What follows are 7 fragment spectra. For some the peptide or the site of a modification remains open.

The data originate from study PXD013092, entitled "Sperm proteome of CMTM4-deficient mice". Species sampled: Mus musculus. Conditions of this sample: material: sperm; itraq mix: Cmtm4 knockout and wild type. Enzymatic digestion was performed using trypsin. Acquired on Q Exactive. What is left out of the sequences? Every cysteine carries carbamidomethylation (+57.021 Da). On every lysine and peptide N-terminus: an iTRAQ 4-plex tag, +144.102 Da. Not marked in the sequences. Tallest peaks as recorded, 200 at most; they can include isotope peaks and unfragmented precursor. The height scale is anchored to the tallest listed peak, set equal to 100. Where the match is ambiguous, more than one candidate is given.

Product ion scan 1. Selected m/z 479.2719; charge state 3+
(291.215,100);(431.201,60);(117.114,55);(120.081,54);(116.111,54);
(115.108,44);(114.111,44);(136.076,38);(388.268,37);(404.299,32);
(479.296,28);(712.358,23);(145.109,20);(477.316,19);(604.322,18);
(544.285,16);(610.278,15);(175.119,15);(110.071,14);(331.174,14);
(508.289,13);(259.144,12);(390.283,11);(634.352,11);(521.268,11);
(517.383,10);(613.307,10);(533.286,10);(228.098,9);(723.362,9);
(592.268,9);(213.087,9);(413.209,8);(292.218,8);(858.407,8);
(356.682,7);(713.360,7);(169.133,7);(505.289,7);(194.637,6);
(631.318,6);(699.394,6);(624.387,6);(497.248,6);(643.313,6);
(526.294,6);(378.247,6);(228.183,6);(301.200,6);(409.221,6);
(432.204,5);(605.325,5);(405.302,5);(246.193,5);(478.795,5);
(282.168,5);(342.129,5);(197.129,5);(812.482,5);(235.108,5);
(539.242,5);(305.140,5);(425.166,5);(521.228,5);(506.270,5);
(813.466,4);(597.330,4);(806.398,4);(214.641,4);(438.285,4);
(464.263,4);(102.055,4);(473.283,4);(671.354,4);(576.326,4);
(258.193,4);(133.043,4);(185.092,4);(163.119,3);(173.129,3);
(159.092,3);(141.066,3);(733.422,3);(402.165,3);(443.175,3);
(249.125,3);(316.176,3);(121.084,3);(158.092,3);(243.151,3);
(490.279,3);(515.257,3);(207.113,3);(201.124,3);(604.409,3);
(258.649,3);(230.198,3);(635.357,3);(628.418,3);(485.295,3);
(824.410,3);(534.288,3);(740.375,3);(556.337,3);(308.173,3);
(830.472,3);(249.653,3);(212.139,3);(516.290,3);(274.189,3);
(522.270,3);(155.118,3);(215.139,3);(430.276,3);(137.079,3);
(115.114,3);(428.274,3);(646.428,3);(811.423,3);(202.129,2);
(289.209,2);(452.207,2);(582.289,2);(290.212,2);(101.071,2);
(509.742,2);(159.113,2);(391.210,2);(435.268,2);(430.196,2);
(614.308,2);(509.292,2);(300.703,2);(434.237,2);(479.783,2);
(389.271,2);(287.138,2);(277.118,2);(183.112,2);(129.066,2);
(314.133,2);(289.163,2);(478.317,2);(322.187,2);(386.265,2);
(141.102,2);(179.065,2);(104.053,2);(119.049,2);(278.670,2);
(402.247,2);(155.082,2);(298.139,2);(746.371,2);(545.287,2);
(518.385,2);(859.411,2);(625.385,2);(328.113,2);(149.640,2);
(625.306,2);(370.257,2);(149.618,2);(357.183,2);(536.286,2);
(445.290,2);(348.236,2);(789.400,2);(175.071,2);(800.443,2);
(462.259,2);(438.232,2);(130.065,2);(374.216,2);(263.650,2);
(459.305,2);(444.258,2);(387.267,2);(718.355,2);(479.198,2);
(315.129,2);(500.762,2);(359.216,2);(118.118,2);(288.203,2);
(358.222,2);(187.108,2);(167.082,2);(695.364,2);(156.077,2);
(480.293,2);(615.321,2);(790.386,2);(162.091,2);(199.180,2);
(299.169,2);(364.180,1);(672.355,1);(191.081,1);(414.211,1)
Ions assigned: 291.215: y1, 117.114: reporter, 120.081: imm(F), 116.111: reporter, 115.108: reporter, 114.111: reporter, 712.358: b5, 145.109: tag ion, 477.316: y3, 110.071: imm(H), 390.283: y2, 413.209: b2, 292.218: y1 isotope, 356.682: b5^2, 713.360: b5 isotope, 624.387: y4, 526.294: b3, 282.168: b1, 597.330: b4, 121.084: imm(F) isotope, 274.189: y1-17, 115.114: reporter, 811.423: b6, 478.317: y3 isotope, 104.053: imm(M), 625.385: y4 isotope, 357.183: b5^2 isotope, 263.650: b3^2, 459.305: y3-18, 118.118: reporter isotope, 299.169: b4^2, 414.211: b2 isotope
ID: HMLADVFSVK isolated at M+1
Posterior probability: 0.99
Formula: C60[13C]6H107N15[15N]2O16S; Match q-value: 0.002; Order not fixed by the main ion series: none

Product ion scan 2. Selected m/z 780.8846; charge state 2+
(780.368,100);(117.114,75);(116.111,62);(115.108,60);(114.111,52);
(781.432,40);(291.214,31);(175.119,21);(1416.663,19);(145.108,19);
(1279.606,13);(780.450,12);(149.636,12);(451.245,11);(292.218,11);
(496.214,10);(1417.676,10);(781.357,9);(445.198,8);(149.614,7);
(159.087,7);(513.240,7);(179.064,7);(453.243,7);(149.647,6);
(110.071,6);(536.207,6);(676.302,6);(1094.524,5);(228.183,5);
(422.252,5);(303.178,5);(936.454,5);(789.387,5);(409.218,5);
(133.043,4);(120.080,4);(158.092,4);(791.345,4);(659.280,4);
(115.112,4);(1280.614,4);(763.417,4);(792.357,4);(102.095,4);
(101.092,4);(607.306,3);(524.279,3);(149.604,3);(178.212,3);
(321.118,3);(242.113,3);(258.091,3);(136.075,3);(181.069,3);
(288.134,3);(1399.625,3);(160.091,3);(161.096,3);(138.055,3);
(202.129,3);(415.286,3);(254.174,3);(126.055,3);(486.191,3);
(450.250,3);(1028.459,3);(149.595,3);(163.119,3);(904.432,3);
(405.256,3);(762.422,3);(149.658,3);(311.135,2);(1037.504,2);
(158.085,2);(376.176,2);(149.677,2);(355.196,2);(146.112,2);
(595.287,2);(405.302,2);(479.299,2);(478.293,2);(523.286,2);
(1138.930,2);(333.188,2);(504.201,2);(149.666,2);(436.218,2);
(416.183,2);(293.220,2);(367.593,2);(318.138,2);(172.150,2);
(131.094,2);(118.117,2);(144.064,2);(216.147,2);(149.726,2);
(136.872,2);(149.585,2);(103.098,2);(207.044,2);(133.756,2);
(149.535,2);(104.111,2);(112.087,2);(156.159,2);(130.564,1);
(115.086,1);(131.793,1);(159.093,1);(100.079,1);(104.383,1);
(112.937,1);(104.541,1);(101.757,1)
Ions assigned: 117.114: reporter, 116.111: reporter, 115.108: reporter, 114.111: reporter, 175.119: y1, 145.108: tag ion, 1279.606: y12, 496.214: y5-17, 513.240: y5, 110.071: imm(H), 676.302: y6, 1094.524: y10, 936.454: y8, 789.387: y7, 120.080: imm(F), 158.092: y1-17, 659.280: y6-17, 115.112: reporter, 1280.614: y12 isotope, 607.306: b5-18, 136.075: imm(Y), 254.174: a1, 1037.504: y9, 146.112: tag ion isotope, 416.183: y4, 118.117: reporter isotope, 112.087: imm(R-17)
ID: HGQGTFIYPD[-18.0106]GSR
Posterior probability: 0.55
Lower-ranked matches: HGQGTFIYPDGS[-18.0106]R 0.30
The peaks do not settle the modification site.

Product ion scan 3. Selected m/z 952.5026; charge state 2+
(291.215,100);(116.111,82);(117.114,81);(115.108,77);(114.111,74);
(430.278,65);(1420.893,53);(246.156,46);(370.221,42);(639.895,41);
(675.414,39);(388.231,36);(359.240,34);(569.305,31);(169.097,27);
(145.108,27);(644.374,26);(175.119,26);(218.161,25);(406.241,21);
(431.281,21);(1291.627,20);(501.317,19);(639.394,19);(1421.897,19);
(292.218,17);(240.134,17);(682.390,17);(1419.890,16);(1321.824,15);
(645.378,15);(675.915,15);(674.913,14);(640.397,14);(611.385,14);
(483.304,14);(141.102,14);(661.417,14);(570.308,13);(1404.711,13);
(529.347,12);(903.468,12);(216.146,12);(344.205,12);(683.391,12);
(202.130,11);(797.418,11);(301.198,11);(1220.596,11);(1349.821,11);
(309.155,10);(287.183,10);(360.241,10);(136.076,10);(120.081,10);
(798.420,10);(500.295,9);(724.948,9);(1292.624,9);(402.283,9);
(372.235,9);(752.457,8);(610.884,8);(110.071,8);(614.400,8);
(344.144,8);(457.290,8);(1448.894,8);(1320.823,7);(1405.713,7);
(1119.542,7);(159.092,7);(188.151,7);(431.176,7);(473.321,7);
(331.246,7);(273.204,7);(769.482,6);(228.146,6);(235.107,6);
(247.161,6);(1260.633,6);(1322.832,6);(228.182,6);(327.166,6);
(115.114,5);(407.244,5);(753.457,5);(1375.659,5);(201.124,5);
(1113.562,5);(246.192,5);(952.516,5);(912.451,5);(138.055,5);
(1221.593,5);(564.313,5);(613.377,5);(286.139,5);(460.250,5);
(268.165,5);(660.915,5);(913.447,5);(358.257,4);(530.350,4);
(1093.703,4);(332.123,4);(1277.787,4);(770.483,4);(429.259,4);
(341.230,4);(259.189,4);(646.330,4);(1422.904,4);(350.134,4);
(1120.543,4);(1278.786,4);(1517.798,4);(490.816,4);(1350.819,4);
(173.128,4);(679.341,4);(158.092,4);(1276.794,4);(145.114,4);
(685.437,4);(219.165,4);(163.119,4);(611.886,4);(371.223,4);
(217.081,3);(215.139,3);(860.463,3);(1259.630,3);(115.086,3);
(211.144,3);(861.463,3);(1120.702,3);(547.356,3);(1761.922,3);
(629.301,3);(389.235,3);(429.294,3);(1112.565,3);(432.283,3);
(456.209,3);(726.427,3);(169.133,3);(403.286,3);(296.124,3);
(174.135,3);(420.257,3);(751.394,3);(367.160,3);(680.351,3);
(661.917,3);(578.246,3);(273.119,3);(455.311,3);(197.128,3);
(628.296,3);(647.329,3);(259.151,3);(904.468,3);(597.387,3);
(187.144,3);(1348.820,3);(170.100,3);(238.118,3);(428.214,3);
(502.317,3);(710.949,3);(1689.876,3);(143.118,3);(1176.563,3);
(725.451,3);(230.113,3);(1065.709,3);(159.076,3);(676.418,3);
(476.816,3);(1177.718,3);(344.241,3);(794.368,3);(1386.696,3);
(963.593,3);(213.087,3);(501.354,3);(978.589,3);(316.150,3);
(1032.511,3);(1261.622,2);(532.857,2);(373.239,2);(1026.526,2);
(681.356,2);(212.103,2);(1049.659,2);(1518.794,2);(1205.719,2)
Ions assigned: 291.215: y1, 116.111: reporter, 117.114: reporter, 115.108: reporter, 114.111: reporter, 430.278: b3, 246.156: b1, 388.231: y2-18, 359.240: b2, 569.305: y3, 145.108: tag ion, 644.374: b5, 218.161: a1, 406.241: y2, 431.281: b3 isotope, 292.218: y1 isotope, 682.390: y4, 645.378: b5 isotope, 570.308: y3 isotope, 529.347: b4, 683.391: y4 isotope, 797.418: y5, 360.241: b2 isotope, 136.076: imm(Y), 120.081: imm(F), 798.420: y5 isotope, 402.283: a3, 344.144: internal LDD, 431.176: internal SLDD, 331.246: a2, 273.204: y1-18, 247.161: b1 isotope, 1260.633: y9 isotope, 115.114: reporter, 407.244: y2 isotope, 1113.562: y8 isotope, 912.451: y6, 286.139: internal AVD, 913.447: y6 isotope, 530.350: b4 isotope, 332.123: internal DFS-18, 341.230: b2-18, 350.134: internal DFS, 219.165: a1 isotope, 860.463: b7-18, 1259.630: y9, 861.463: b7-18 isotope, 389.235: y2-18 isotope, 1112.565: y8, 432.283: b3 2nd isotope, 403.286: a3 isotope, 501.354: a4, 316.150: internal SLD
ID: TIAVDFSLDDIYDK isolated at M+1
Posterior probability: 0.99
Formula: C81[13C]6H135N17[15N]2O28; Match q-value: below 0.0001; Order not fixed by the main ion series: S7-L8

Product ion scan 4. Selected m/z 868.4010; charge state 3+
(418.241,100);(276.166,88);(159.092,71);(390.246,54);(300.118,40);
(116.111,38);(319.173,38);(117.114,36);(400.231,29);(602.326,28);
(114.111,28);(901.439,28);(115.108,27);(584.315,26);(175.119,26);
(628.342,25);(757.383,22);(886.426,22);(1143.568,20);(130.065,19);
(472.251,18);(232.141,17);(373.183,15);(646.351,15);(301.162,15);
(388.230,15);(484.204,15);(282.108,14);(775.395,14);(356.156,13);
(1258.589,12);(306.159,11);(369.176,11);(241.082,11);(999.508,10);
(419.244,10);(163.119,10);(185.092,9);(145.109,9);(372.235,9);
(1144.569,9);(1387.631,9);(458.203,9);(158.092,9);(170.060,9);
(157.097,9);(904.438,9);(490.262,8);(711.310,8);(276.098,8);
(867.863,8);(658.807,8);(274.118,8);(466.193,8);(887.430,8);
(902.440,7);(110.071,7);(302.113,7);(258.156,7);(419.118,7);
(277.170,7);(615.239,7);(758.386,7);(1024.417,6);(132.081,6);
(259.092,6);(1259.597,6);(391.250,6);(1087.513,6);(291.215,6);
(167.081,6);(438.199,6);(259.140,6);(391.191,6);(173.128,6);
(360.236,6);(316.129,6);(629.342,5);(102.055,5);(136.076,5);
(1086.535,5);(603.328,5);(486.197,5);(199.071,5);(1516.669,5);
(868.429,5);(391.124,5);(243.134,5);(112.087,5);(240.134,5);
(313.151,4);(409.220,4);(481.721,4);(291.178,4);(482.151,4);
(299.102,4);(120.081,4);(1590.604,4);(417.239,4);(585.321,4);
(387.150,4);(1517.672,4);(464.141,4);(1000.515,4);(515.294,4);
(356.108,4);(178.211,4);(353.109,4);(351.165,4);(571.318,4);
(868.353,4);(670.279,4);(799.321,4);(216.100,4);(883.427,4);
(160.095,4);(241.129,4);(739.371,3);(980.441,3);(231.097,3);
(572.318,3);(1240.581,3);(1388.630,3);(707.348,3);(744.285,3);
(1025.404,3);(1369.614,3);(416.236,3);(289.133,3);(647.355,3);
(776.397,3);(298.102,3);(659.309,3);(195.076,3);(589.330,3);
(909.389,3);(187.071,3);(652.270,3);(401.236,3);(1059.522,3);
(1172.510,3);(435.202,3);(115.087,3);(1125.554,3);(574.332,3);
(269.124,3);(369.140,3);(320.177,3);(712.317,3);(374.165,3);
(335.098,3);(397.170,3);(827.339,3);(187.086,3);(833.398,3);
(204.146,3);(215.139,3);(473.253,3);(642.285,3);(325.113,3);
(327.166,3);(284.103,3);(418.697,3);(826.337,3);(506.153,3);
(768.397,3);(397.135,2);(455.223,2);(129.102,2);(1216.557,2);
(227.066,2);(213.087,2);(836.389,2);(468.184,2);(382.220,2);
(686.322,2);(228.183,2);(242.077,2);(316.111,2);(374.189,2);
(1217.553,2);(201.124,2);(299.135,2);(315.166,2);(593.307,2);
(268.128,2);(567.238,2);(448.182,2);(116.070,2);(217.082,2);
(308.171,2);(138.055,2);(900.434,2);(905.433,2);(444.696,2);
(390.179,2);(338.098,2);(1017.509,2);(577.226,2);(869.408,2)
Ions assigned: -
ID: none found

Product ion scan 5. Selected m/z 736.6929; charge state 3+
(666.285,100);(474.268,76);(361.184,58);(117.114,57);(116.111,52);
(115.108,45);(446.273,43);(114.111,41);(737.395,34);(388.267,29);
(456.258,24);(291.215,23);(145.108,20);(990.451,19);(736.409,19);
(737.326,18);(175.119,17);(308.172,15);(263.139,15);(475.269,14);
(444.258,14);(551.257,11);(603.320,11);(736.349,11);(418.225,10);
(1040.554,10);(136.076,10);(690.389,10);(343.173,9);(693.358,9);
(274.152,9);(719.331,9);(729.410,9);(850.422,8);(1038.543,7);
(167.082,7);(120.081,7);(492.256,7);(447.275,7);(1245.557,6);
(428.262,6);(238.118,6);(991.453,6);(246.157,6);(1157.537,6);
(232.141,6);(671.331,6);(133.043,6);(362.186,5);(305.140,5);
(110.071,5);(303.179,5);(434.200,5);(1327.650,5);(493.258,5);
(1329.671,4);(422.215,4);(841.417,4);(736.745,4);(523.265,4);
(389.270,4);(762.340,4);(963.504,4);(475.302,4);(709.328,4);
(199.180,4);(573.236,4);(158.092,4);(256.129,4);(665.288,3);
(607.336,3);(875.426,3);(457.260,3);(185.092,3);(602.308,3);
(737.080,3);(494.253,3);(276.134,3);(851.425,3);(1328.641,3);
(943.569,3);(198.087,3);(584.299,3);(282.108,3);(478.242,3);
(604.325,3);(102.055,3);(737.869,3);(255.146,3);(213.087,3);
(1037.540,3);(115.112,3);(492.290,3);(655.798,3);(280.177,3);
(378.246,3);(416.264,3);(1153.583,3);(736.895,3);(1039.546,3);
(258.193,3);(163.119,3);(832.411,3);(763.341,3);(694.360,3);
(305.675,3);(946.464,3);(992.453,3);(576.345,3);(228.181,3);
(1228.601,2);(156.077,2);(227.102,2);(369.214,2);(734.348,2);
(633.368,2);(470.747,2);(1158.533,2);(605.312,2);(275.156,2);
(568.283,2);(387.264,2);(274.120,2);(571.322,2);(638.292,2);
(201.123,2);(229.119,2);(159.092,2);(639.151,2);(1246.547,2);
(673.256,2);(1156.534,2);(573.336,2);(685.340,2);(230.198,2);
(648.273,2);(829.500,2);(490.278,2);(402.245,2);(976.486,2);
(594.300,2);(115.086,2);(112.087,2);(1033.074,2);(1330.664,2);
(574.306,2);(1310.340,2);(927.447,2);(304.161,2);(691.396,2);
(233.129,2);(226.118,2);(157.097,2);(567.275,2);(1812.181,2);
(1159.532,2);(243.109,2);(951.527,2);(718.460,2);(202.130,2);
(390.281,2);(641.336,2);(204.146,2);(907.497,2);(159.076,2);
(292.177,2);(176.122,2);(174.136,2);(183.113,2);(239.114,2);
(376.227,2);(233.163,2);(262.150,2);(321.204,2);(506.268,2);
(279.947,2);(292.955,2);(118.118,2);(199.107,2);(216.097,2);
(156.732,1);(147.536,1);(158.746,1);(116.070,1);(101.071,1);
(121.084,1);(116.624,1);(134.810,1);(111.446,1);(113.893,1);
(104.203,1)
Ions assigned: 117.114: reporter, 116.111: reporter, 115.108: reporter, 114.111: reporter, 388.267: y2, 291.215: y1, 145.108: tag ion, 990.451: b7, 418.225: b2, 690.389: y6, 850.422: y7, 991.453: b7 isotope, 133.043: imm(C(cam)), 305.140: b1, 389.270: y2 isotope, 762.340: b5, 963.504: y8, 475.302: y3, 875.426: b6, 602.308: b4, 851.425: y7 isotope, 584.299: b4-18, 115.112: reporter, 832.411: y7-18, 763.341: b5 isotope, 992.453: b7 2nd isotope, 576.345: y4, 734.348: a5, 633.368: y5, 1156.534: b9-18, 691.396: y6 isotope, 118.118: reporter isotope
ID: CLPSCLDPSALCGGTSPK
Posterior probability: 0.99
Formula: C86[13C]6H154N24[15N]2O30S3; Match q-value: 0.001; Order not fixed by the main ion series: P3-S4, P8-A10

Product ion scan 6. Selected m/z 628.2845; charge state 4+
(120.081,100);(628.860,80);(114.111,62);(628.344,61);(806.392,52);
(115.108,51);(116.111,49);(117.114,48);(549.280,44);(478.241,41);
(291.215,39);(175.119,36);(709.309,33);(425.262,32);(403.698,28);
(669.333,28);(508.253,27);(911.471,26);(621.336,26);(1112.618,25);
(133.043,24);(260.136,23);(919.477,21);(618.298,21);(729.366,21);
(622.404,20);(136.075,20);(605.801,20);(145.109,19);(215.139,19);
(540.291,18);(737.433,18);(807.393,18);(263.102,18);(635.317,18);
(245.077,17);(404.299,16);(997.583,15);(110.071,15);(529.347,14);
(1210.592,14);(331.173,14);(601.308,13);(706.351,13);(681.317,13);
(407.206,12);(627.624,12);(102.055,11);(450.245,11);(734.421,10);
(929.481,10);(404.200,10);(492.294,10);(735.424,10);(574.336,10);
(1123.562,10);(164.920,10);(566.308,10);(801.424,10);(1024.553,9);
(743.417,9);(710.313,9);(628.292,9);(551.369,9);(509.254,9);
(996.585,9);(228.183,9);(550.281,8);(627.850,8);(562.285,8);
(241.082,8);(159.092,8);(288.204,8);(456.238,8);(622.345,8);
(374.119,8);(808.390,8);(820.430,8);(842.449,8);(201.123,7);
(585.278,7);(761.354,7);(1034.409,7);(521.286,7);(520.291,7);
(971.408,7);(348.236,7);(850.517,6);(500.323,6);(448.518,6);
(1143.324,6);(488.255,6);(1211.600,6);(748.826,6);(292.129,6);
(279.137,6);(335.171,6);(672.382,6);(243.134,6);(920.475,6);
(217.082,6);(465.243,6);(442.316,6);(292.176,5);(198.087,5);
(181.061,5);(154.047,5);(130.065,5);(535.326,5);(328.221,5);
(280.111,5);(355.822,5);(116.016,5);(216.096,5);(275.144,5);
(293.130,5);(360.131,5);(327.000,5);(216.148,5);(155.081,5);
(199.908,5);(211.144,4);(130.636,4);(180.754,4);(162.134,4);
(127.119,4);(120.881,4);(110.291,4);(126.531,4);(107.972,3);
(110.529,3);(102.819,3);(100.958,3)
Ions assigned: 120.081: imm(F), 114.111: reporter, 806.392: y6, 115.108: reporter, 116.111: reporter, 117.114: reporter, 549.280: b4, 478.241: b3, 175.119: y1, 709.309: b5, 425.262: y3, 403.698: y6^2, 669.333: y5, 133.043: imm(C(cam)), 260.136: b1, 919.477: y7, 605.801: y10^2, 145.109: tag ion, 540.291: y4, 807.393: y6 isotope, 263.102: internal FD, 245.077: internal DE, 110.071: imm(H), 1210.592: y10, 331.173: b2, 681.317: a5, 102.055: imm(E), 450.245: a3, 404.200: y6^2 isotope, 1123.562: y9, 710.313: b5 isotope, 550.281: b4 isotope, 562.285: y9^2, 288.204: y2, 374.119: internal DEE, 808.390: y6 2nd isotope, 761.354: y13-18^2, 521.286: a4, 971.408: b7, 1211.600: y10 isotope, 292.129: internal SGF, 335.171: y5^2, 920.475: y7 isotope, 217.082: internal DE-28, 198.087: internal ASG-18, 216.096: internal ASG
ID: N[+0.9840]AFACFDEEASGFIHEDHLR
Posterior probability: 0.99
Formula: C107[13C]3H156N29[15N]O36S; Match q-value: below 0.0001; Order not fixed by the main ion series: F6-D7, E8-A10, G12-F13

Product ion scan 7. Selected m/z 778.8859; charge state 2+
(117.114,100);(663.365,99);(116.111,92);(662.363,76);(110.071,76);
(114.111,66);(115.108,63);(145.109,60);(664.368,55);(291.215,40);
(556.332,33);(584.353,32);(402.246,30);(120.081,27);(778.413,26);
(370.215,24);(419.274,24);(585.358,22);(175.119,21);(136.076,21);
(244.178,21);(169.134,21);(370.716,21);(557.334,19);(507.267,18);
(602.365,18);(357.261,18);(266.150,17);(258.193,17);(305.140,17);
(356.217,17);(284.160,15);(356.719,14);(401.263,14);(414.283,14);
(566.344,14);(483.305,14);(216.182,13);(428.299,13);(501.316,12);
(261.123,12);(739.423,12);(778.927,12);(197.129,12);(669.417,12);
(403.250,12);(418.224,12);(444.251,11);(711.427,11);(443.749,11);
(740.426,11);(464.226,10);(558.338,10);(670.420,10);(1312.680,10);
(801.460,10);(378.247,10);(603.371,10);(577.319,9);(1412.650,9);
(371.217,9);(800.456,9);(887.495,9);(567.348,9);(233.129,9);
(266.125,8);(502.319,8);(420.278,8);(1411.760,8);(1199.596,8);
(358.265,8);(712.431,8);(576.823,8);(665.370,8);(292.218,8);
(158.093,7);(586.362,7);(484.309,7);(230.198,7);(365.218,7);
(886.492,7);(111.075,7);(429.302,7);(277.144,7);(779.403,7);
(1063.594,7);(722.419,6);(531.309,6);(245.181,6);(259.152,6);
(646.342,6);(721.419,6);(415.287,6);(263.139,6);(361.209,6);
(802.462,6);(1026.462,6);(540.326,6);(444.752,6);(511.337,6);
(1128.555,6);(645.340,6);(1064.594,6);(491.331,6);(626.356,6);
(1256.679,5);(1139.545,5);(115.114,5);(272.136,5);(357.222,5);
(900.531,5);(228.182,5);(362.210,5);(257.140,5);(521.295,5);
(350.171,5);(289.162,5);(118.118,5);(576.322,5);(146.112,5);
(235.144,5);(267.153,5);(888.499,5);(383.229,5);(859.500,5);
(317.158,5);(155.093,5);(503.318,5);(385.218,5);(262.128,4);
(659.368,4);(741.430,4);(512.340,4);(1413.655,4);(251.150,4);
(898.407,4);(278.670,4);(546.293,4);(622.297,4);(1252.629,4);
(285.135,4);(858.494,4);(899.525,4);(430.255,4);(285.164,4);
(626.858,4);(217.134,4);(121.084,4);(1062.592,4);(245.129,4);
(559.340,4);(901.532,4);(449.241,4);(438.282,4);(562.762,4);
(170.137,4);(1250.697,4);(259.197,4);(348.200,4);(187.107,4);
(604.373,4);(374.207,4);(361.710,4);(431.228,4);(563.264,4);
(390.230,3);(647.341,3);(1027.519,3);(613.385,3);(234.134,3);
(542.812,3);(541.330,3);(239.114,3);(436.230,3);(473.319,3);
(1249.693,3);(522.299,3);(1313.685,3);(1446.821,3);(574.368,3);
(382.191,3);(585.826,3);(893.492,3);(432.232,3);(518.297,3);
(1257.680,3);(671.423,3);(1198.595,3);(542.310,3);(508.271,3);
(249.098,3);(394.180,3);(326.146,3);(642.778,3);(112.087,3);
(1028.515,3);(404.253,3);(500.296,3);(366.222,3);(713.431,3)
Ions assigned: 117.114: reporter, 116.111: reporter, 114.111: reporter, 115.108: reporter, 145.109: tag ion, 120.081: imm(F), 175.119: y1, 507.267: y4, 305.140: b1, 418.224: b2, 158.093: y1-17, 277.144: a1, 531.309: b3, 1026.462: y8, 1139.545: y9, 115.114: reporter, 272.136: y2-17, 289.162: y2, 118.118: reporter isotope, 146.112: tag ion isotope, 659.368: b4, 898.407: y7, 622.297: y5, 1252.629: y10, 121.084: imm(F) isotope, 390.230: a2, 508.271: y4 isotope, 112.087: imm(R-17)
ID: CLIQFEDFANR
Posterior probability: 0.90
Formula: C66[13C]3H105N18[15N]O20S; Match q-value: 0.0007; Order not fixed by the main ion series: F5-E6, F8-A9